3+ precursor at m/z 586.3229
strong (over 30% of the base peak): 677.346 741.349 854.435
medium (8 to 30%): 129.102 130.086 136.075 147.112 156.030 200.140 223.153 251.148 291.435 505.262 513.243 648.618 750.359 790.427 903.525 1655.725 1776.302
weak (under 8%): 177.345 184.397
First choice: HLDFLDILLTAKDDK
Chance of being right: 0.99
Close rivals: none
Precursor error: +3.5 ppm | Bond coverage: 8 of 14 | Precursor neutral mass: 1755.947 Da | Order taken from the database: H1-L2, D3-F4, L5-D6, T10-A11, K12-D14
Fragment annotation: [(147.112, "y(1) +K"), (505.262, "y(4) +KDD"), (677.346, "y(6) +TA"), (790.427, "y(7) +L"), (903.525, "y(8) +L"), (251.148, "b(2) +HL"), (513.243, "b(4) +DF"), (741.349, "b(6) +LD"), (854.435, "b(7) +I"), (129.102, "y(1)-H2O"), (130.086, "y(1)-NH3"), (223.153, "a(2)"), (200.140, "int AK")]

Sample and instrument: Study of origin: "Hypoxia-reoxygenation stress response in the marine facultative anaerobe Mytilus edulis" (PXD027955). The sample was obtained from Mytilus edulis. Conditions of this sample: material: digestive gland mitochondria; extract: phosphoprotein enrichment; treatment: hypoxia-reoxygenation (10 min anoxia, 15 min reoxygenation). Enzymatic digestion was performed using trypsin. The data come from Q Exactive.